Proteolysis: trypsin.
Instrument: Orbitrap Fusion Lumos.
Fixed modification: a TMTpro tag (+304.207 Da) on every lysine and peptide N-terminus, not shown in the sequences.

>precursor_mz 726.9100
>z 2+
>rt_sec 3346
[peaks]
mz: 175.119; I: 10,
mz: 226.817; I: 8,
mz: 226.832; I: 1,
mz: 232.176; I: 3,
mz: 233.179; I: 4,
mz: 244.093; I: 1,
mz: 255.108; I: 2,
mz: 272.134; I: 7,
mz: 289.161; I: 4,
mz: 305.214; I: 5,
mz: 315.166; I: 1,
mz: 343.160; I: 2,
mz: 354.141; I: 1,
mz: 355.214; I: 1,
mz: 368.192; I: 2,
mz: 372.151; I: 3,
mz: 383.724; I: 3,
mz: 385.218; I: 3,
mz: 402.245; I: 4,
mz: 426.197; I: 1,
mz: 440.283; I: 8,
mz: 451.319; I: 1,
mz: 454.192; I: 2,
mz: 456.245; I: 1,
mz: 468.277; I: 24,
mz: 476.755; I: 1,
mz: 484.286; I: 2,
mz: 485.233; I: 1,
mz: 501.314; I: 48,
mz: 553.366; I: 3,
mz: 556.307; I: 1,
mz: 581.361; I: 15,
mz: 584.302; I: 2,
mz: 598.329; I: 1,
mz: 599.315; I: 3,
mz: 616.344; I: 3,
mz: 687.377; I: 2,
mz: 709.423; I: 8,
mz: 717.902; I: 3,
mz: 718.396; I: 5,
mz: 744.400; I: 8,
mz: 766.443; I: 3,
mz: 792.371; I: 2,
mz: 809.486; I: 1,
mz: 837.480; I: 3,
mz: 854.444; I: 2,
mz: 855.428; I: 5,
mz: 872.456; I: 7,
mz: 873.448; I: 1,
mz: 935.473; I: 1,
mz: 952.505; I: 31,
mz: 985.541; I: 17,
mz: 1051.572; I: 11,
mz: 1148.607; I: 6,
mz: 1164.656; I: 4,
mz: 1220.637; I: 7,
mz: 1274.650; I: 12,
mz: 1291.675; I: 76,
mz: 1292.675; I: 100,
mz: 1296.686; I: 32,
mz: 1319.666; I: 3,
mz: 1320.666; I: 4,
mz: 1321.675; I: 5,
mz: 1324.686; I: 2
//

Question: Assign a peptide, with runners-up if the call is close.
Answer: YIQGADVINR
Reliability: very high

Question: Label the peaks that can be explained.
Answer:
y1 +R 175.119
y2 +N 289.161
y3 +I 402.245
y4 +V 501.314
y5 +D 616.344
y6 +A 687.377
y7 +G 744.400
y8 +Q 872.456
y9 +I 985.541
b1 +Y 468.277
b2 +I 581.361
b3 +Q 709.423
b4 +G 766.443
b5 +A 837.480
b6 +D 952.505
b7 +V 1051.572
b8 +I 1164.656
y2-NH3 272.134
y3-NH3 385.218
y4-NH3 484.286
y5-H2O 598.329
y5-NH3 599.315
y8-H2O 854.444
y8-NH3 855.428
b6-NH3 935.473
a1 440.283
a2 553.366
a5 809.486
precursor-H2O²⁺ 717.902
precursor-NH3²⁺ 718.396
int GAD 244.093
int GADV 343.160
int QGAD 372.151
cleaved tag 305.214

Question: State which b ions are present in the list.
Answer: b1, b2, b3, b4, b5, b6, b7 and b8.

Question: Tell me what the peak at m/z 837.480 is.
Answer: Peak m/z 837.480 -> b5: the first 5 residues (YIQGA), charge 1+.